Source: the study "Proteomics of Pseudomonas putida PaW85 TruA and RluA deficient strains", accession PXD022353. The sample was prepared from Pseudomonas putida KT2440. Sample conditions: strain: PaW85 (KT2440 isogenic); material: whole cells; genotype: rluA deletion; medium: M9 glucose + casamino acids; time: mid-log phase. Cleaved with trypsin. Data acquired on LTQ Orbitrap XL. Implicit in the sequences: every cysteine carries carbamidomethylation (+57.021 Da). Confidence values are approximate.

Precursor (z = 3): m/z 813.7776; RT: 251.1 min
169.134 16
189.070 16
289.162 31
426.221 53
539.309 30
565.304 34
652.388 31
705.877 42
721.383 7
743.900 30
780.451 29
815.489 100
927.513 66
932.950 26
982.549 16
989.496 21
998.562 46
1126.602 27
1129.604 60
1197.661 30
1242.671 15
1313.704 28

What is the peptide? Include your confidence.
LGAGGIREVEFIAQAFQLIHGGR
ID confidence: 0.99

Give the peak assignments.
289.162 -> y3, 426.221 -> y4, 539.309 -> y5, 565.304 -> b11++, 652.388 -> y6, 721.383 -> b14++, 780.451 -> y7, 927.513 -> y8, 982.549 -> b10, 998.562 -> y9, 1126.602 -> y10, 1129.604 -> b11, 1197.661 -> y11, 1242.671 -> b12, 1313.704 -> b13

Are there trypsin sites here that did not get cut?
n = 1; after R7.

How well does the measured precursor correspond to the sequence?
The calculated m/z comes out at 813.7800, for an error of -3.0 ppm.

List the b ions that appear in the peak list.
b10, b11, b12, b13 and b14.